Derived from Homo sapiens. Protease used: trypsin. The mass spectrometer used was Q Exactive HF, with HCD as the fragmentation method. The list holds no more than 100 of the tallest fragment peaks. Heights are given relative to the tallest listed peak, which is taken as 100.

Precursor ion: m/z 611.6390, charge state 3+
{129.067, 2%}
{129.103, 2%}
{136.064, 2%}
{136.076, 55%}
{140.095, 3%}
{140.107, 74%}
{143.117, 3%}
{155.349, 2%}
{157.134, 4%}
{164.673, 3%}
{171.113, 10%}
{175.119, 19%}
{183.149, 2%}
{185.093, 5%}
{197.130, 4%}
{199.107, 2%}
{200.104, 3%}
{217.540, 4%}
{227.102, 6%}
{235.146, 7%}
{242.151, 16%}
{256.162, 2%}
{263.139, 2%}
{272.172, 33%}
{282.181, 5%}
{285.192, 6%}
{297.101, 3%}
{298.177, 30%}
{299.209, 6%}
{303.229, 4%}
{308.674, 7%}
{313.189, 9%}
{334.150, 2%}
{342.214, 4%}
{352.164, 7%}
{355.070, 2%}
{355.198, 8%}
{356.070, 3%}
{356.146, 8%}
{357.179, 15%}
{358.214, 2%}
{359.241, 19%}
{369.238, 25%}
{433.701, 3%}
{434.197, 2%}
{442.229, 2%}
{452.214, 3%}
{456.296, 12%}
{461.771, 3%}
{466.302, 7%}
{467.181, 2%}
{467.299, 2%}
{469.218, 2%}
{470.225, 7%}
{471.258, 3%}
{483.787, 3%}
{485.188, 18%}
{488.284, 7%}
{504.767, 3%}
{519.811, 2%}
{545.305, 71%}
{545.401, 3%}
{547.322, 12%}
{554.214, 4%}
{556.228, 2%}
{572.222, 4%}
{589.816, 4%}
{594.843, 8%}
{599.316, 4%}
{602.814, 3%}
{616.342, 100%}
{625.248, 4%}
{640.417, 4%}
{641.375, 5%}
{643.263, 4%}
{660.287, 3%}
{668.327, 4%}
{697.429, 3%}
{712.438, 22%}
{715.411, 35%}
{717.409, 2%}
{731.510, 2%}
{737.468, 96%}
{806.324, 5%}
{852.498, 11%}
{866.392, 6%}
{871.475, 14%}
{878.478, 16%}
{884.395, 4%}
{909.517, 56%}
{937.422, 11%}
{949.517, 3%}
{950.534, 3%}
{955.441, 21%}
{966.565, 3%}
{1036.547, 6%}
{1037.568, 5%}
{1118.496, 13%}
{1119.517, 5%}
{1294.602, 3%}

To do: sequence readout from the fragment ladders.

The precursor, m/z 611.6390 with charge state 3+, has neutral mass 1831.895 Da.

Reading from the C-terminal end, the y series starts at water plus a proton (19.018):
y1 175.119: +156.101 = R
y ion 359.241: +184.122 = a mass that would fit A + L/I
y ion 488.284: +129.043 = E
y ion 545.305: +57.021 = G
y ion 616.342: +71.037 = A
y ion 715.411: +99.069 = V
y ion 878.478: +163.067 = Y
y ion 949.517: +71.039 = A
y ion 1036.547: +87.030 = S
Gap between the last y ion and the whole peptide (MH+): 796.36 = an open gap

In the b series, reading runs from the N-terminus and begins at a proton (1.007):
b2 171.113: +170.106 = a mass that would fit A + V, or G + L/I
b3 242.151: +71.038 = A
b4 313.189: +71.038 = A
b ion 668.327: +355.138 = an open gap
b ion 884.395: +216.068 = a mass that would fit D + T, or E + S
b ion 955.441: +71.046 = A
b ion 1118.496: +163.055 = Y

From b 668.327, y 1036.547 and the neutral mass: 129.04 = E

That gives [gap 170.106]AA[gap 355.138]ESAYVAGE[gap 184.122]R; these steps do not settle the rest.

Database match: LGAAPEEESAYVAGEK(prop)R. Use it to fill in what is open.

170.106 = LG (calculated 170.106)
355.138 = PEE (calculated 355.138)
184.122 = K(prop) (calculated 184.121)
The whole peptide comes to 1831.895 Da, against 1831.895 measured.

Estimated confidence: very likely, 90%
Interpreted peaks: [(175.119, "y1"), (359.241, "y2"), (488.284, "y3"), (545.305, "y4"), (616.342, "y5"), (308.674, "y5++"), (715.411, "y6"), (358.214, "y6++"), (878.478, "y7"), (949.517, "y8"), (1036.547, "y9"), (171.113, "b2"), (242.151, "b3"), (313.189, "b4"), (668.327, "b7"), (884.395, "b9"), (955.441, "b10"), (1118.496, "b11"), (342.214, "y2-NH3"), (471.258, "y3-NH3"), (599.316, "y5-NH3"), (866.392, "b9-H2O"), (937.422, "b10-H2O"), (143.117, "a2"), (285.192, "a4"), (129.067, "internal-GA"), (199.107, "internal-PE-CO"), (200.104, "internal-GAA"), (227.102, "internal-PE"), (235.146, "internal-YV-CO"), (263.139, "internal-YV"), (356.146, "internal-PEE"), (357.179, "internal-VAGE"), (442.229, "internal-AGEK(prop)"), (485.188, "internal-PEEE"), (572.222, "internal-PEEES"), (643.263, "internal-PEEESA"), (136.076, "Imm-Y")]